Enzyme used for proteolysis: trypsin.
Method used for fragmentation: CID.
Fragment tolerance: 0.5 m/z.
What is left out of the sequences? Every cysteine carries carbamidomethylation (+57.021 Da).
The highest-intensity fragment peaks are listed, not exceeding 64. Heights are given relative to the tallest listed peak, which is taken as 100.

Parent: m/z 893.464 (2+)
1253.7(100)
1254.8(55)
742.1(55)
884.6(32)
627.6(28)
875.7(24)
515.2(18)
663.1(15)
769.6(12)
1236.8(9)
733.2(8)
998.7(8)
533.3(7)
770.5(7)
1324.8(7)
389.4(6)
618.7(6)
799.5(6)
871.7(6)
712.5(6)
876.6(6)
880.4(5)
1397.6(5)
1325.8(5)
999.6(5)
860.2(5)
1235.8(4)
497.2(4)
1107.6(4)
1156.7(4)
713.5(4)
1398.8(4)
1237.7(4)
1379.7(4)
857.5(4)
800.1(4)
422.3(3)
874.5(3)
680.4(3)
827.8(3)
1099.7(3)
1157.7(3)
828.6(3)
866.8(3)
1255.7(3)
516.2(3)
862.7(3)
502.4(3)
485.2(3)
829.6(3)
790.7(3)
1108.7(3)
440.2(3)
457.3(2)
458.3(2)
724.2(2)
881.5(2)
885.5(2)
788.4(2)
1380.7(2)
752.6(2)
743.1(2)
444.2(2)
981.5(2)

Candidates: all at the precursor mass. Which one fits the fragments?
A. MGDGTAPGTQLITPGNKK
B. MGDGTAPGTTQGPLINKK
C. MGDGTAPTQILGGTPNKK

B, sequence MGDGTAPGTTQGPLINKK. Matched b and y ions per candidate: 15 for A, 18 for B and 12 for C.

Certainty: 0.99
Peaks accounted for: y12+ = 1253.7, y12+ iso1 = 1254.8, y15++ = 742.1, precursor-H2O++ = 884.6, y12++ = 627.6, b6-H2O+ = 515.2, y13++ = 663.1, y7+ = 769.6, y12-NH3+ = 1236.8, y15-H2O++ = 733.2, y9+ = 998.7, b6+ = 533.3, y13+ = 1324.8, y3+ = 389.4, y16++ = 799.5, y6+ = 712.5, b15+ = 1397.6, y13+ iso1 = 1325.8, y12-H2O+ = 1235.8, y11+ = 1156.7, b15+ iso1 = 1398.8, y12-NH3+ iso1 = 1237.7, b15-H2O+ = 1379.7, y10+ = 1099.7, y11+ iso1 = 1157.7, b6-H2O+ iso1 = 516.2, y4+ = 502.4, b9+ = 788.4, y7-NH3+ = 752.6, b5-H2O+ = 444.2